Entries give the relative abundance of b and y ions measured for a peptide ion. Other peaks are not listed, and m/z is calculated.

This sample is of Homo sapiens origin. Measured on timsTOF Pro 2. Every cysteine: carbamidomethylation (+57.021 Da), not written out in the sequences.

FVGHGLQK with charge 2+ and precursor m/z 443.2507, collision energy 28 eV
304.166 91 "b3", 445.277 38 "y4", 498.246 56 "b5", 582.336 15 "y5", 611.330 18 "b6", 639.357 100 "y6", 738.426 20 "y7", 739.389 17 "b7"

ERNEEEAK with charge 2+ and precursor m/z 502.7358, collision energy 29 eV
286.151 100 "b2", 347.193 100 "y3", 529.237 50 "b4", 658.279 67 "b5", 787.322 65 "b6", 858.359 27 "b7"

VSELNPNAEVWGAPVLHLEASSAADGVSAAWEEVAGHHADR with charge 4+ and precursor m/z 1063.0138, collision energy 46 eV
316.150 70 "b3", 346.665 29 "y6 2+", 361.183 37 "y3", 429.234 61 "b4", 431.718 41 "y8 2+", 498.242 23 "y4", 543.277 100 "b5", 635.301 16 "y5", 640.330 23 "b6", 689.318 36 "y12 2+"
692.322 31 "y6", 724.837 41 "y13 2+", 754.373 30 "b7", 763.359 25 "y7", 768.353 16 "y14 2+", 825.410 15 "b8", 846.398 50 "y16 2+", 862.428 33 "y8", 907.465 31 "b17 2+", 939.430 7 "y18 2+"
954.453 17 "b9", 964.007 23 "b18 2+", 991.470 7 "y9", 1018.464 26 "y20 2+", 1061.980 15 "y21 2+", 1120.513 34 "y10", 1162.020 39 "y23 2+", 1218.562 28 "y24 2+", 1239.600 43 "b11", 1448.667 16 "y13"
1563.780 7 "b15"

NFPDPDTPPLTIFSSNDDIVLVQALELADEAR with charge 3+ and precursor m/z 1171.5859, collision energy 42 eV
246.156 23 "y2", 262.119 22 "b2", 375.199 34 "y3", 474.198 26 "b4", 490.226 100 "y4", 558.288 21 "y10 2+", 561.263 49 "y5", 571.251 39 "b5", 607.822 51 "y11 2+", 664.364 98 "y12 2+"
674.347 80 "y6", 686.278 23 "b6", 787.326 38 "b7", 803.389 38 "y7", 884.378 21 "b8", 916.473 49 "y8", 987.511 20 "y9", 1094.515 35 "b10", 1115.569 22 "y10", 1214.638 21 "y11"
1308.647 22 "b12"

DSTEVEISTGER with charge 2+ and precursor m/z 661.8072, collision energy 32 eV
304.162 51 "y2", 361.183 49 "y3", 433.157 93 "b4", 462.231 40 "y4", 532.225 83 "b5", 549.263 100 "y5", 661.268 47 "b6", 662.347 89 "y6", 774.352 25 "b7", 791.389 93 "y7"
861.384 29 "b8", 890.458 79 "y8", 1019.500 67 "y9", 1120.548 17 "y10"

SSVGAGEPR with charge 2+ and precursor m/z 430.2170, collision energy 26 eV
272.172 26 "y2", 458.236 38 "y4", 529.273 75 "y5", 586.294 100 "y6", 685.363 47 "y7"

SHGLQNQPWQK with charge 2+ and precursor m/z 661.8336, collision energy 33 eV
225.098 90 "b2", 275.171 55 "y2", 282.120 60 "b3", 395.204 66 "b4", 461.251 47 "y3", 523.262 80 "b5", 558.303 100 "y4", 637.305 45 "b6", 686.362 31 "y5", 765.364 62 "b7"
800.405 54 "y6", 928.464 11 "y7", 1048.496 22 "b9", 1098.569 51 "y9"

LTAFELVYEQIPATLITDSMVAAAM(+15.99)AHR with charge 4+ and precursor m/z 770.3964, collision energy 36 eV
562.287 94 "b5", 601.287 31 "y5", 638.792 100 "y12 2+", 672.325 37 "y6", 743.362 16 "y7", 774.440 70 "b7", 886.445 70 "y17 2+"

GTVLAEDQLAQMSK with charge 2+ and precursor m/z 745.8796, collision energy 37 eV
234.145 26 "y2", 258.145 42 "b3", 365.185 46 "y3", 371.229 56 "b4", 442.266 51 "b5", 493.244 44 "y4", 564.281 32 "y5", 571.309 24 "b6", 677.365 32 "y6", 686.336 54 "b7"
805.424 40 "y7", 814.394 26 "b8", 920.451 36 "y8", 998.515 11 "b10", 1049.493 100 "y9", 1120.530 26 "y10", 1233.614 30 "y11"

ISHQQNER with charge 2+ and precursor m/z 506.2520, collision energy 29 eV
304.162 11 "y2", 338.182 42 "b3", 418.204 51 "y3", 466.241 12 "b4", 546.263 55 "y4", 594.299 25 "b5", 674.322 100 "y5", 811.381 12 "y6", 837.385 20 "b7", 898.413 25 "y7"

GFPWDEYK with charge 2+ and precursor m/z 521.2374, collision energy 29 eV
310.176 32 "y2", 439.219 18 "y3", 554.246 63 "y4", 732.299 21 "b6", 740.325 58 "y5", 837.378 100 "y6"

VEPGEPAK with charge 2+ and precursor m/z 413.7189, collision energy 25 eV
229.118 11 "b2", 315.203 28 "y3", 444.245 10 "y4", 501.267 19 "y5", 598.320 100 "y6", 727.362 5 "y7"